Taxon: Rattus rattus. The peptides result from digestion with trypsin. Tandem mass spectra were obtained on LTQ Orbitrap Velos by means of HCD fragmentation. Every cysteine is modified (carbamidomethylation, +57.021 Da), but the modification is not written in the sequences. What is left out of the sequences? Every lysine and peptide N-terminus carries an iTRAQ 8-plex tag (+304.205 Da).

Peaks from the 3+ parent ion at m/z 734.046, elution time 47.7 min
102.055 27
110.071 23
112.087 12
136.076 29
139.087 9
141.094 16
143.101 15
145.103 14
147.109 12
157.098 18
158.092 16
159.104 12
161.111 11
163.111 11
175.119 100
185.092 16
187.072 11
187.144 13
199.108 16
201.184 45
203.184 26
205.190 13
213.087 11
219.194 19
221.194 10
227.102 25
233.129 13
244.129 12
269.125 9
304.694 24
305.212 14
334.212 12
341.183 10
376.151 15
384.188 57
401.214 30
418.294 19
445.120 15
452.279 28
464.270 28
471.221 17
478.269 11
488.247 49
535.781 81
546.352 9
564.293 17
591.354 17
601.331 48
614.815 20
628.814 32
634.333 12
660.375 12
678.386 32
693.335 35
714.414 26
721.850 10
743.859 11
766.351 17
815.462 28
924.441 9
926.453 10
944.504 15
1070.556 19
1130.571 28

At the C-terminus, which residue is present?
Arginine (R)

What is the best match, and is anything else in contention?
FRSPYDGEETLLSPER
Probability correct: 0.99

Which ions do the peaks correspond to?
175.119 [y1], 401.214 [y3], 488.247 [y4], 601.331 [y5], 714.414 [y6], 815.462 [y7], 944.504 [y8], 1130.571 [y10], 452.279 [b1], 304.694 [b2^2+], 478.269 [b5^2+], 1070.556 [b6], 535.781 [b6^2+], 564.293 [b7^2+], 628.814 [b8^2+], 693.335 [b9^2+], 743.859 [b10^2+], 158.092 [y1-NH3], 384.188 [y3-NH3], 471.221 [y4-NH3], 591.354 [b2-NH3], 678.386 [b3-NH3], 157.098 [SP-CO internal], 185.092 [SP internal], 187.072 [GE internal], 199.108 [PE-CO internal], 227.102 [PE internal], 376.151 [PYD internal], 102.055 [immonium E], 112.087 [immonium R-NH3], 136.076 [immonium Y], 305.212 [cleaved tag]